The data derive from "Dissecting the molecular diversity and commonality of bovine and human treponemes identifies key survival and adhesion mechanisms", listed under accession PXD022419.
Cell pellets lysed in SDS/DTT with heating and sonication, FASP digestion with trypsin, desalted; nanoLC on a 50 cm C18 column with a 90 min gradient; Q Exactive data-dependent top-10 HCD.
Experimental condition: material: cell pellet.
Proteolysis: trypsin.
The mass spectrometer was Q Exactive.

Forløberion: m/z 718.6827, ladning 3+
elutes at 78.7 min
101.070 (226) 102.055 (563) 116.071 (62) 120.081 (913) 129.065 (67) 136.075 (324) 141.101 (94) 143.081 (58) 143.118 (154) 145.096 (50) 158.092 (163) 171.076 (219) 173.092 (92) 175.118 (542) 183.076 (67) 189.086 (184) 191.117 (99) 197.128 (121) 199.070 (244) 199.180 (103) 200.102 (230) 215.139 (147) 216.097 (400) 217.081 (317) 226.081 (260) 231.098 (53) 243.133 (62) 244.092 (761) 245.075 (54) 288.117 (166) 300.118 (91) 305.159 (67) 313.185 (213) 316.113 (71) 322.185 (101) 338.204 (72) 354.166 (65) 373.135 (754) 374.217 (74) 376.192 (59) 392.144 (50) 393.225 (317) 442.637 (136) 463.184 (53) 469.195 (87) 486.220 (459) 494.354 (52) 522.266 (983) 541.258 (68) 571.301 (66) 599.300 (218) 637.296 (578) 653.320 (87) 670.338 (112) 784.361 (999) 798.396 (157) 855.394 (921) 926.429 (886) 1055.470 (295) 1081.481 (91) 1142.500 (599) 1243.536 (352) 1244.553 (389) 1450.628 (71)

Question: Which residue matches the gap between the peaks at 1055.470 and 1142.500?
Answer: The gap equals 87.030 and corresponds to serine (S), which has a residue mass of 87.032.

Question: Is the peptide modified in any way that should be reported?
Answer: Negative.

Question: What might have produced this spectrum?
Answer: NEELLAQITSEAAFDEAFR [near certain]

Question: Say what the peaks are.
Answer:
175.118,y1
322.185,y2
393.225,y3
522.266,y4
637.296,y5
784.361,y6
855.394,y7
926.429,y8
1055.470,y9
1142.500,y10
1243.536,y11
244.092,b2
373.135,b3
486.220,b4
599.300,b5
670.338,b6
798.396,b7
158.092,y1-NH3
305.159,y2-NH3
376.192,y3-NH3
226.081,b2-H2O
469.195,b4-NH3
653.320,b6-NH3
216.097,a2
143.081,int(AA)
171.076,int(TS-H2O)
189.086,int(TS)
197.128,int(IT-H2O)
199.070,int(SE-H2O)
200.102,int(AQ)
215.139,int(IT)
217.081,int(SE)
243.133,int(EL)
245.075,int(DE)
288.117,int(SEA)
313.185,int(LAQ)
316.113,int(DEA)
392.144,int(FDE)
463.184,int(AFDE)
101.070,imm. Q
102.055,imm. E
120.081,imm. F